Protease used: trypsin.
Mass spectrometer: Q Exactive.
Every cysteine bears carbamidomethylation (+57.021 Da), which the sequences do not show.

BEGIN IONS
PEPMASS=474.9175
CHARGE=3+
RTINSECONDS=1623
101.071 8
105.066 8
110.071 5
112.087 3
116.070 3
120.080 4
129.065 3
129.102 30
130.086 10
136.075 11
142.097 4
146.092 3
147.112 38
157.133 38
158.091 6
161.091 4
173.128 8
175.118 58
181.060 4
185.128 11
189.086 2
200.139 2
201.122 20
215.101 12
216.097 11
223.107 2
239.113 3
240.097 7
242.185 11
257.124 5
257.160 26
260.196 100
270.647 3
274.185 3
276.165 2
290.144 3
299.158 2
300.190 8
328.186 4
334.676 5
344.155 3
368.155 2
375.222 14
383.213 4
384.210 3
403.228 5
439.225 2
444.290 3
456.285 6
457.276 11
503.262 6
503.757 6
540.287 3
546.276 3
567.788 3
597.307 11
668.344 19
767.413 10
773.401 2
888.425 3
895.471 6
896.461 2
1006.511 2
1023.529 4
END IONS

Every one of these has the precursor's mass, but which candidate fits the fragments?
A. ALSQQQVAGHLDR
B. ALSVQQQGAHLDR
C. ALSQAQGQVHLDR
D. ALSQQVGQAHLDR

The answer is A. Count of matched b and y ions: 14 for A, 8 for B, 9 for C and 8 for D.

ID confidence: 99%
Peaks accounted for: imm Q = 101.071 | imm H = 110.071 | imm R-NH3 = 112.087 | a2 = 157.133 | y1-NH3 = 158.091 | y1 = 175.118 | b2 = 185.128 | y4++ = 270.647 | y2 = 290.144 | y5++ = 299.158 | y6++ = 334.676 | SQQ internal = 344.155 | y7++ = 384.210 | y3 = 403.228 | y9-H2O++ = 503.262 | y9-NH3++ = 503.757 | y4 = 540.287 | y10-NH3++ = 567.788 | y5 = 597.307 | y6 = 668.344 | y7 = 767.413 | y8 = 895.471 | y9-NH3 = 1006.511 | y9 = 1023.529